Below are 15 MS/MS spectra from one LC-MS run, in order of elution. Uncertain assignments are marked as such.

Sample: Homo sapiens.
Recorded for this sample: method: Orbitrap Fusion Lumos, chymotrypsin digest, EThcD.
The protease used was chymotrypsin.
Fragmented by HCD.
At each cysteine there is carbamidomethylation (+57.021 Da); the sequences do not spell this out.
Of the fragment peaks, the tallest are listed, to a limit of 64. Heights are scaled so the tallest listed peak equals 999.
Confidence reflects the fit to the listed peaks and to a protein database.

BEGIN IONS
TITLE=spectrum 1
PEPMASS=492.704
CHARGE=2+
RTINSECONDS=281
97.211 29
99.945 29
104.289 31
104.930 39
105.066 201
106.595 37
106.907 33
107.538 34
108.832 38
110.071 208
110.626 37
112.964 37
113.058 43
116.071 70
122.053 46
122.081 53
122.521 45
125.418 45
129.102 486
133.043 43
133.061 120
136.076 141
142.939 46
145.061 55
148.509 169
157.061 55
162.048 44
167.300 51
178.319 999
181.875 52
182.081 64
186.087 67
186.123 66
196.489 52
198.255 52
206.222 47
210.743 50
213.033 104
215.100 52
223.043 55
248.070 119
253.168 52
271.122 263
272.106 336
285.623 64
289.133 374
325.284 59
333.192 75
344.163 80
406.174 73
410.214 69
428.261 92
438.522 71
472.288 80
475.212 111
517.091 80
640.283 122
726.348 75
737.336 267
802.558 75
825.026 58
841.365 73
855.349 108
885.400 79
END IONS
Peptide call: SCPPHSHY (prob. 0.80); something else (prob. 0.20)
Interpreted peaks: 110.07: imm H, 133.04: imm C(cam), 136.08: imm Y, 182.08: y1, 248.07: b2, 406.17: y3, 640.28: y5, 737.34: y6

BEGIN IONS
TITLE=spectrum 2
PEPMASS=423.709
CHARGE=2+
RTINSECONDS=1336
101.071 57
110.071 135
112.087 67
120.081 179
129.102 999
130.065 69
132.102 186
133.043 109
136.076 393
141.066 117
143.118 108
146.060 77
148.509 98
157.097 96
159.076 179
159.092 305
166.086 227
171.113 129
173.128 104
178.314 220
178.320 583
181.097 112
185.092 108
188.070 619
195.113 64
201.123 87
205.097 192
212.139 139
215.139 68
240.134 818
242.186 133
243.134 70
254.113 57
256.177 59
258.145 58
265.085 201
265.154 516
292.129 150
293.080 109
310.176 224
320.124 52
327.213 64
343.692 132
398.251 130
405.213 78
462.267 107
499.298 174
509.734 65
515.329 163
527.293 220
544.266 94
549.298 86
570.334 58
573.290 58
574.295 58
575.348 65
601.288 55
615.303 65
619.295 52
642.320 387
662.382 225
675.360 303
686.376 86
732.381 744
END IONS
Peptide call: RVAAEDW (prob. 0.90)
Elemental formula: C37H55N11O12 | Matched intensity: 14% | Bond coverage: 5 of 6 | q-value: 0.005
Interpreted peaks: 112.09: imm R-NH3, 159.09: imm W, 205.10: y1, 256.18: b2, 320.12: y2, 327.21: b3, 398.25: b4, 499.30: a5, 527.29: b5, 642.32: b6

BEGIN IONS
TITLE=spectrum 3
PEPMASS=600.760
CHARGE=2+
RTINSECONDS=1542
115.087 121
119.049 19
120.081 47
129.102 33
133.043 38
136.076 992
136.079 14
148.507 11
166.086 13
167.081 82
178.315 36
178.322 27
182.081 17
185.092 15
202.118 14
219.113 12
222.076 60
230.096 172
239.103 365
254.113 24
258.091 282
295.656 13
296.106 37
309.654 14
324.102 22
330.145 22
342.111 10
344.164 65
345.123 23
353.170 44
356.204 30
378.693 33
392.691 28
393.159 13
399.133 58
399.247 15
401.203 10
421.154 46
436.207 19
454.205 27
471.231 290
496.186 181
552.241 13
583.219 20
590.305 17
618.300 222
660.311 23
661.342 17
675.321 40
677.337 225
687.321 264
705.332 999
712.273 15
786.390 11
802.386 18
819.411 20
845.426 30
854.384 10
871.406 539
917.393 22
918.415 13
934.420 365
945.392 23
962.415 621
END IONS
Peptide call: RAQDFSPCYG (prob. 0.99)
Elemental formula: C51H73N15O17S | Matched intensity: 82% | Bond coverage: 6 of 9 | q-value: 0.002
Interpreted peaks: 120.08: imm F, 133.04: imm C(cam), 136.08: imm Y, 167.08: int SP-H2O, 185.09: int SP, 230.10: int PC-CO, 239.10: y2, 258.09: int PC, 296.11: int CY-CO, 309.65: b5 2+, 324.10: int CY, 344.16: b6-H2O 2+, 345.12: int SPC, 353.17: b6 2+, 356.20: b3, 392.69: b7-H2O 2+, 399.13: y3, 421.15: int PCY, 454.21: b4-NH3, 471.23: b4, 496.19: y4, 583.22: y5, 590.31: a5, 618.30: b5, 677.34: a6, 687.32: b6-H2O, 705.33: b6, 712.27: y6-H2O, 802.39: b7, 934.42: a8, 945.39: b8-NH3, 962.42: b8

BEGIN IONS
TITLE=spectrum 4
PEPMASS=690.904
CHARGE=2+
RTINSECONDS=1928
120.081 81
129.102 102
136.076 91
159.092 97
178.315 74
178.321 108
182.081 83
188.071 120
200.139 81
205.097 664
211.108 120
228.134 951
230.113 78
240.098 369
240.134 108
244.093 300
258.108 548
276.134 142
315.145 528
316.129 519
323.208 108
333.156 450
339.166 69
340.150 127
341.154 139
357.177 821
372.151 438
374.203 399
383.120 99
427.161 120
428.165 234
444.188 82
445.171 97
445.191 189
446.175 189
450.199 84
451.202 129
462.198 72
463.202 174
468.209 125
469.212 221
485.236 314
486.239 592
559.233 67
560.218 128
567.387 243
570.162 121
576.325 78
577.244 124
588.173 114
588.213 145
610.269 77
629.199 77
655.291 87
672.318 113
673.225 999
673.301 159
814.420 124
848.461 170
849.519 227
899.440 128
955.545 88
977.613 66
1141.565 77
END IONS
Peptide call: FQQKPGQPPKLL (prob. 0.90)
Elemental formula: C65H105N17O16 | Matched intensity: 6% | Bond coverage: 4 of 11 | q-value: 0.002
Interpreted peaks: 120.08: imm F, 276.13: b2, 567.39: y5, 814.42: b7, 849.52: y8, 977.61: y9

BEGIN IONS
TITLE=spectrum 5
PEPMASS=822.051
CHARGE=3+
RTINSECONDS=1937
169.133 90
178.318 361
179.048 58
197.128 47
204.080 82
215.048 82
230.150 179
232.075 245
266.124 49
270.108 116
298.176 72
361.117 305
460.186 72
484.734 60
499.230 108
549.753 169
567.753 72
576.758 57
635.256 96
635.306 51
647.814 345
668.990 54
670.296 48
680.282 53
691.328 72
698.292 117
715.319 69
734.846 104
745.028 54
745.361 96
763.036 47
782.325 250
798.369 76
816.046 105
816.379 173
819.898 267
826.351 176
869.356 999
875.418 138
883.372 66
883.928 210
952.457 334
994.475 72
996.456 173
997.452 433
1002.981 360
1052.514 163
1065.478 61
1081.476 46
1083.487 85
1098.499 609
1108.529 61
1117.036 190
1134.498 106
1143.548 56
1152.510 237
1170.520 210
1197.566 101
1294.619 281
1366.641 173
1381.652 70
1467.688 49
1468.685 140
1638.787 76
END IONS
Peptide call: ACEVTHQGLSSPVTKSFNRGEC (prob. 0.99)
Elemental formula: C101H162N32O36S2 | Matched intensity: 90% | Bond coverage: 18 of 21 | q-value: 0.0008
Interpreted peaks: 169.13: int PV-CO, 179.05: y1, 197.13: int PV, 204.08: a2, 230.15: int TK, 232.08: b2, 266.12: int HQ, 298.18: int PVT, 361.12: b3, 460.19: b4, 499.23: y8 2+, 549.75: y9 2+, 576.76: b11-H2O 2+, 635.26: y5, 647.81: y11 2+, 670.30: a6, 680.28: b6-H2O, 691.33: y12 2+, 698.29: b6, 734.85: y13 2+, 745.03: y20 3+, 745.36: y20 3+ 13C, 782.33: y6, 798.37: y21 3+, 816.05: p-H2O 3+, 816.38: p-NH3 3+, 819.90: y15 2+, 826.35: b7, 869.36: y7, 875.42: y16-NH3 2+, 883.37: b8, 883.93: y16 2+, 952.46: y17 2+, 994.48: y18-NH3 2+, 996.46: b9, 997.45: y8, 1002.98: y18 2+, 1052.51: y19 2+, 1065.48: b10-H2O, 1081.48: y9-NH3, 1083.49: b10, 1098.50: y9, 1108.53: y20-NH3 2+, 1117.04: y20 2+, 1143.55: b21 2+, 1152.51: b11-H2O, 1170.52: b11, 1197.57: y10, 1294.62: y11, 1366.64: b13, 1381.65: y12, 1467.69: b14, 1468.69: y13, 1638.79: y15

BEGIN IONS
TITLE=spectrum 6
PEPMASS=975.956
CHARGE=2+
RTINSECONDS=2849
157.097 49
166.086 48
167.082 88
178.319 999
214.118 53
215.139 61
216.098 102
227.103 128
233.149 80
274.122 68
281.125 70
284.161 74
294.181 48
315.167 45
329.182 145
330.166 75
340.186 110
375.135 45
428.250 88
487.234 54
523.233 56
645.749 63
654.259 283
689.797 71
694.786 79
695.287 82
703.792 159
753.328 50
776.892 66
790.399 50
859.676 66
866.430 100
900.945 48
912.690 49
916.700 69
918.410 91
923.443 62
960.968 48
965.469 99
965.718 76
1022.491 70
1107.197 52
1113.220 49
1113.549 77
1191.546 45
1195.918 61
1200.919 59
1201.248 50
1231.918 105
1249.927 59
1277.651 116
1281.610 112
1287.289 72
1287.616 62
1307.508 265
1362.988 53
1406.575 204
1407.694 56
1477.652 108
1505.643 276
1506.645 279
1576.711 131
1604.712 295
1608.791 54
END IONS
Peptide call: LCRQSSGENCDVVVNTL (prob. 0.90)
Elemental formula: C77H131N25O30S2 | Matched intensity: 44% | Bond coverage: 7 of 16 | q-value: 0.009
Interpreted peaks: 215.14: y2-H2O, 233.15: y2, 274.12: b2, 315.17: int VNT, 329.18: y3-H2O, 330.17: y3-NH3, 375.14: int CDV, 428.25: y4-H2O, 645.75: b11-NH3 2+, 654.26: b11 2+, 694.79: b12-H2O 2+, 695.29: b12-H2O 2+ 13C, 703.79: b12 2+, 753.33: b13 2+, 918.41: b8, 1307.51: b11, 1406.58: b12, 1477.65: a13, 1505.64: b13, 1506.65: b13 13C, 1576.71: a14, 1604.71: b14

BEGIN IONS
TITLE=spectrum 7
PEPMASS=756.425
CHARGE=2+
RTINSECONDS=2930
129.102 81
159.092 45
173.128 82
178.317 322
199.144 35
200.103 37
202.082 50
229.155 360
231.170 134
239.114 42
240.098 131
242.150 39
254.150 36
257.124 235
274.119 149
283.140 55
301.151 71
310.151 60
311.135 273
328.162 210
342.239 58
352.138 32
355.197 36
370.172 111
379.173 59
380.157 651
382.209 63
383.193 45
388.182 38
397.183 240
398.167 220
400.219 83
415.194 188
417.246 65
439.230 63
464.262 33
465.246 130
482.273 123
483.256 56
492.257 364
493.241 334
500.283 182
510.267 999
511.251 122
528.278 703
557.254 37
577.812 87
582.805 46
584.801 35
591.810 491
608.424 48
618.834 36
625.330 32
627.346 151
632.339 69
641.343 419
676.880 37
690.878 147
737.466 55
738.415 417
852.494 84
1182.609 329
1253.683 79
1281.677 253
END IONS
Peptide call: KRIPIEDGSGEVVL (prob. 0.90)
Elemental formula: C66H114N18O22 | Matched intensity: 21% | Bond coverage: 6 of 13 | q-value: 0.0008
Interpreted peaks: 202.08: int GSG, 231.17: y2, 582.81: b11-H2O 2+, 591.81: b11 2+, 608.42: b5, 632.34: b12-H2O 2+, 641.34: b12 2+, 690.88: b13 2+, 737.47: b6, 852.49: b7, 1182.61: b11, 1253.68: a12, 1281.68: b12

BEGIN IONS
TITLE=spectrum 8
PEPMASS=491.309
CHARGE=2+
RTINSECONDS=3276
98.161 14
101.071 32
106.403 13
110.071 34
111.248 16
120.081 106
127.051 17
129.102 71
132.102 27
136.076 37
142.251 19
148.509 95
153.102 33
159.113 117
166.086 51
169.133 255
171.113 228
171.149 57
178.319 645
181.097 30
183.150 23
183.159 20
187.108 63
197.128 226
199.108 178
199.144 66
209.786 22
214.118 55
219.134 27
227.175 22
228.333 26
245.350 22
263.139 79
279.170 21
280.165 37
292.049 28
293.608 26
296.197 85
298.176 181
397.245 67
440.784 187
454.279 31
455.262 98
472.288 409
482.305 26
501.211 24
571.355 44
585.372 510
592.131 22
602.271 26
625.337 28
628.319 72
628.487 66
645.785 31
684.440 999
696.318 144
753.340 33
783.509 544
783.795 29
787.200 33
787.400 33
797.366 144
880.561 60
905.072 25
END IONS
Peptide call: TPVVLPRSL (prob. 0.99)
Elemental formula: C45H80N12O12 | Matched intensity: 64% | Bond coverage: 7 of 8 | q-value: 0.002
Interpreted peaks: 132.10: y1, 169.13: int PV-CO, 171.11: a2, 171.15: int VV-CO, 181.10: b2-H2O, 197.13: int PV, 199.11: b2, 199.14: int VV, 219.13: y2, 280.17: b3-H2O, 296.20: int PVV, 298.18: b3, 397.25: b4, 440.78: y8 2+, 454.28: y4-H2O, 455.26: y4-NH3, 472.29: y4, 482.31: p-H2O 2+, 585.37: y5, 684.44: y6, 783.51: y7, 880.56: y8

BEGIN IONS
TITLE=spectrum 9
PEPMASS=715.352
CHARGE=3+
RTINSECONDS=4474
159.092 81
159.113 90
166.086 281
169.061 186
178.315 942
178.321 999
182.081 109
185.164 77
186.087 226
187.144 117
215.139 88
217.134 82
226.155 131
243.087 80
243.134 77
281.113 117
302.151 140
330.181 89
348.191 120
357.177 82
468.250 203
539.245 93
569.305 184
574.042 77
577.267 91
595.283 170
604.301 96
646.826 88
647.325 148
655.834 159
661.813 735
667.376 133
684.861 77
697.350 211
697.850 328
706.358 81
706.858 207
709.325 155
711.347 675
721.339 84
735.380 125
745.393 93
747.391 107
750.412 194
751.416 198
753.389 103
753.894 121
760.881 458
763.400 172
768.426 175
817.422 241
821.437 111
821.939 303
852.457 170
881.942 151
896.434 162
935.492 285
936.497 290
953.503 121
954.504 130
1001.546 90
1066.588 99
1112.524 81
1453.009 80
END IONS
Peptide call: ANGQIRASQHGSDVVIETDF (prob. 0.90)
Elemental formula: C90H142N28O33 | Matched intensity: 26% | Bond coverage: 9 of 19 | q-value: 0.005
Interpreted peaks: 166.09: y1, 169.06: b2-NH3, 186.09: b2, 281.11: y2, 604.30: b12 2+, 661.81: b13 2+, 711.35: b14 2+, 760.88: b15 2+, 817.42: b16 2+, 881.94: b17 2+

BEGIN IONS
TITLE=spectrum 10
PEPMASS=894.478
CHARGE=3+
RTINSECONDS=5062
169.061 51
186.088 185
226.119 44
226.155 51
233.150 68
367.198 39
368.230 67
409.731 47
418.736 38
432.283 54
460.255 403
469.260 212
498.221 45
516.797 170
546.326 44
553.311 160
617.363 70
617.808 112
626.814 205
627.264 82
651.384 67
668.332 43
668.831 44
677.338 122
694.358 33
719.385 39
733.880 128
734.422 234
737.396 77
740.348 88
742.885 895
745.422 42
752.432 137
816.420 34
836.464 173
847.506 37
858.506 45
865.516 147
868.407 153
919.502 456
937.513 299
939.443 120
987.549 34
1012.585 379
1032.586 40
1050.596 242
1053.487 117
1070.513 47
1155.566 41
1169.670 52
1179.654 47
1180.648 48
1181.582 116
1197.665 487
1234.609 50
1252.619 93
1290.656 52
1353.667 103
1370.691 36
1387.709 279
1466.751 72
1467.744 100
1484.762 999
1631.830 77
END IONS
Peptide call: GQPKAAPSVTLFPPSSEELQANKATL (prob. 0.99)
Elemental formula: C119H193N31O39 | Matched intensity: 73% | Bond coverage: 16 of 25 | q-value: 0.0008
Interpreted peaks: 169.06: b2-NH3, 186.09: b2, 226.12: int QP, 226.16: int PK, 233.15: y2, 368.23: int PKAA, 409.73: b9-H2O 2+, 418.74: b9 2+, 432.28: y4, 460.26: b10-H2O 2+, 469.26: b10 2+, 498.22: int PPSSE, 516.80: b11-H2O 2+, 546.33: y5, 553.31: b6, 617.36: y6, 627.26: int PPSSEE, 694.36: y13 2+, 719.39: b8-H2O, 733.88: y14-H2O 2+, 737.40: b8, 742.89: y14 2+, 745.42: y7, 816.42: y15 2+, 836.46: b9, 858.51: y8, 919.50: b10-H2O, 937.51: b10, 987.55: y9, 1032.59: b11-H2O, 1050.60: b11, 1169.67: a12, 1179.65: b12-H2O, 1180.65: b12-NH3, 1197.67: b12, 1290.66: y12, 1370.69: y13-NH3, 1387.71: y13, 1466.75: y14-H2O, 1467.74: y14-NH3, 1484.76: y14, 1631.83: y15

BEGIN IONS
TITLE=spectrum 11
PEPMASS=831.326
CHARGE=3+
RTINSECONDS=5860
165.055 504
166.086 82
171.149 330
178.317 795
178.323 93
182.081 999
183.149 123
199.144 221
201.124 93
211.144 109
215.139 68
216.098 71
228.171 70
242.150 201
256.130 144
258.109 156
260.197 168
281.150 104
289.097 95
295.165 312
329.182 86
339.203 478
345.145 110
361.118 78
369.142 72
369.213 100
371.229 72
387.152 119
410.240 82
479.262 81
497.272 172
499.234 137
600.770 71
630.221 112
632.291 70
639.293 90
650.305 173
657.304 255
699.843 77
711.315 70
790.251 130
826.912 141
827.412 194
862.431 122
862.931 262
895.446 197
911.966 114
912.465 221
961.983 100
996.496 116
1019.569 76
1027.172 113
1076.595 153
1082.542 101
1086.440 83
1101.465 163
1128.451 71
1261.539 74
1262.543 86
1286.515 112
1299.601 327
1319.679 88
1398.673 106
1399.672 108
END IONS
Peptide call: SAPLQCPDGCAEGCQCDSGFLY (prob. 0.90)
Elemental formula: C101H150N28O38S4 | Matched intensity: 34% | Bond coverage: 8 of 21 | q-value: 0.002
Interpreted peaks: 182.08: y1, 256.13: b3, 258.11: int AEG, 289.10: int GCA, 295.17: y2, 339.20: int PLQ, 361.12: int CAE, 369.21: b4, 410.24: int APLQ, 479.26: b5-H2O, 497.27: b5, 499.23: int PLQC, 630.22: int PDGCAE, 639.29: b6-H2O, 657.30: b6, 711.32: int PLQCPD, 1086.44: b10, 1286.52: b12

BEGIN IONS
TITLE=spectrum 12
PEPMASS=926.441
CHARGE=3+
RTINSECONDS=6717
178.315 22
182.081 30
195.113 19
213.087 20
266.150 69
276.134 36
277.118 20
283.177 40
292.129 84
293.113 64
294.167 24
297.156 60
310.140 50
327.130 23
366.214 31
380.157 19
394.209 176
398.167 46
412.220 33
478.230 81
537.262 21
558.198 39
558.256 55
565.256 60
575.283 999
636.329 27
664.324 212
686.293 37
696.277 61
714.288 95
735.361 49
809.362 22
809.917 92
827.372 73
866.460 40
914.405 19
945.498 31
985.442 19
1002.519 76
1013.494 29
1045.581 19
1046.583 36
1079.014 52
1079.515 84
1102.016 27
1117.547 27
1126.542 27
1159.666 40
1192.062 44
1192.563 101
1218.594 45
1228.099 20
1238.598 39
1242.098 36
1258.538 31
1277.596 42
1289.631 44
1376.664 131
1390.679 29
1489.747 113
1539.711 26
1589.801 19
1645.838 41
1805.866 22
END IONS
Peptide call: GGPDACGVISATDGPLAPCHGLVPPAQY (prob. 0.90)
Elemental formula: C120H185N33O39S2 | Matched intensity: 62% | Bond coverage: 13 of 27 | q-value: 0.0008
Interpreted peaks: 182.08: y1, 195.11: int PP, 213.09: int PD, 266.15: int PPA, 292.13: y2-H2O, 293.11: y2-NH3, 297.16: int PAQ, 310.14: y2, 327.13: b4, 380.16: b5-H2O, 394.21: int PPAQ, 398.17: b5, 478.23: y4, 558.20: b6, 558.26: y5-NH3, 565.26: int PCHGL, 575.28: y5, 664.32: int PCHGLV, 686.29: a8, 696.28: b8-H2O, 714.29: b8, 809.36: b9-H2O, 827.37: b9, 914.41: b10, 985.44: b11, 1102.02: b23 2+, 1238.60: y11, 1258.54: b14, 1539.71: b17

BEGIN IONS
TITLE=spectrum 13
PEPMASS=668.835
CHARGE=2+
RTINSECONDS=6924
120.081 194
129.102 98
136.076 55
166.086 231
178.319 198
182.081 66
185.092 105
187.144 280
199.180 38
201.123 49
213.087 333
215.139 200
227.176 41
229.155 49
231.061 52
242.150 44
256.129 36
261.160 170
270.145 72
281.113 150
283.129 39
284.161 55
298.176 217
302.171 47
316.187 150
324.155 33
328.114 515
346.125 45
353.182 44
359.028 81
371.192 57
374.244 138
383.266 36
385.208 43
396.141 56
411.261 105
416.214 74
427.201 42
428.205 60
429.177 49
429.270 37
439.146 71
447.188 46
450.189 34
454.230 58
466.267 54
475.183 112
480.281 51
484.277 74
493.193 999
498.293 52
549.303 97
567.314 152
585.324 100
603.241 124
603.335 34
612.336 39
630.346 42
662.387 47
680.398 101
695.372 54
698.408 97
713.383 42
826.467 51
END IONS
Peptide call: TLTISSLQPDDF (prob. 0.99)
Elemental formula: C59H93N13O22 | Matched intensity: 65% | Bond coverage: 8 of 11 | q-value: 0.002
Interpreted peaks: 120.08: imm F, 166.09: y1, 185.09: int PD-CO, 187.14: a2, 201.12: int IS, 213.09: int PD, 215.14: b2, 231.06: int DD, 242.15: int LQ, 281.11: y2, 284.16: int TIS-H2O, 298.18: b3-H2O, 302.17: int TIS, 316.19: b3, 328.11: int PDD, 396.14: y3, 411.26: b4-H2O, 416.21: int SSLQ, 429.27: b4, 454.23: int LQPD, 475.18: y4-H2O, 493.19: y4, 498.29: b5-H2O, 585.32: b6-H2O, 603.24: y5-H2O, 603.34: b6, 698.41: b7-H2O, 826.47: b8-H2O

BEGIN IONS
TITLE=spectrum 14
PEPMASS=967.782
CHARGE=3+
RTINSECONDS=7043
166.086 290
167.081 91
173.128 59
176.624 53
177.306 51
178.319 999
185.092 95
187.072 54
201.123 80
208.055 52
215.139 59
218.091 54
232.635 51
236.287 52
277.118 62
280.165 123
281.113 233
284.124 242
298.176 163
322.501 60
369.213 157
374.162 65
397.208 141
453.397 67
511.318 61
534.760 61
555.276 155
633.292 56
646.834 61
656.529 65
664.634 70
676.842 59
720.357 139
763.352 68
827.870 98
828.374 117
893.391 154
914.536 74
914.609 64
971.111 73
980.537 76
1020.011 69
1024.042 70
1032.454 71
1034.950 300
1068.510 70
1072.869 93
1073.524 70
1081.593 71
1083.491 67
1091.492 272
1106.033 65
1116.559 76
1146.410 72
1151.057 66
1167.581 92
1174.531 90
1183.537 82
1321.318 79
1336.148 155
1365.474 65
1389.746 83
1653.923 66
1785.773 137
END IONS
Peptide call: LEKSHCIAEVENDEMPADLPSLAADF (prob. 0.90)
Elemental formula: C124H193N31O45S2 | Matched intensity: 47% | Bond coverage: 10 of 25 | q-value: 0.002
Interpreted peaks: 166.09: y1, 215.14: a2, 280.17: int LPS-H2O, 281.11: y2, 284.12: int PAD, 298.18: int LPS, 369.21: int PSLA, 397.21: int PADL, 534.76: b9 2+, 555.28: int PSLAAD, 720.36: y7, 763.35: b13 2+, 827.87: b14 2+, 828.37: b14 2+ 13C, 893.39: b15 2+, 1034.95: b18 2+, 1068.51: b9, 1091.49: b19 2+, 1116.56: y11, 1167.58: b10, 1174.53: b21-H2O 2+, 1183.54: b21 2+, 1785.77: b15

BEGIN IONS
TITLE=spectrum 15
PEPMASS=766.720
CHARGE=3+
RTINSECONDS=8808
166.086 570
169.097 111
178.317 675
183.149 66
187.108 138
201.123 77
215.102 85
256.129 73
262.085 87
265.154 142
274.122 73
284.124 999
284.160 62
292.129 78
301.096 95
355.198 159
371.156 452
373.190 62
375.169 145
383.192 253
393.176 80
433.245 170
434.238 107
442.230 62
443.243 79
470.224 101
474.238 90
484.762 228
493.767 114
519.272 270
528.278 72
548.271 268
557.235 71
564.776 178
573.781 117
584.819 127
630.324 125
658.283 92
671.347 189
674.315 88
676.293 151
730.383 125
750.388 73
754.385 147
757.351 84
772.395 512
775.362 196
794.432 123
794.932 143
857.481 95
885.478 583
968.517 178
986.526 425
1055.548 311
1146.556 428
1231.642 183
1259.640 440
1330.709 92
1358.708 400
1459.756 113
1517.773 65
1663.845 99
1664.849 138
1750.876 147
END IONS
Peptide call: NLRESATITCLVTGFSPADVF (prob. 0.99)
Elemental formula: C101H160N26O33S | Matched intensity: 73% | Bond coverage: 12 of 20 | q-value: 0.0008
Interpreted peaks: 166.09: y1, 169.10: int PA, 187.11: int DV-CO, 201.12: int VT, 215.10: int DV, 256.13: int SPA, 262.09: int TC, 265.15: y2, 274.12: int CL, 284.12: int PAD, 292.13: int GFS, 371.16: int SPAD, 373.19: int CLV, 375.17: int ITC, 383.19: int PADV, 393.18: int TGFS, 434.24: b8-H2O 2+, 443.24: b8 2+, 474.24: int TCLV, 484.76: b9-H2O 2+, 493.77: b9 2+, 548.27: y5, 564.78: b10-H2O 2+, 573.78: b10 2+, 630.32: b11 2+, 671.35: b6, 730.38: b13 2+, 754.39: b7-H2O, 772.40: b7, 857.48: a8, 885.48: b8, 968.52: b9-H2O, 986.53: b9, 1146.56: b10, 1231.64: a11, 1259.64: b11, 1330.71: a12, 1358.71: b12, 1459.76: b13, 1663.85: b15, 1664.85: b15 13C, 1750.88: b16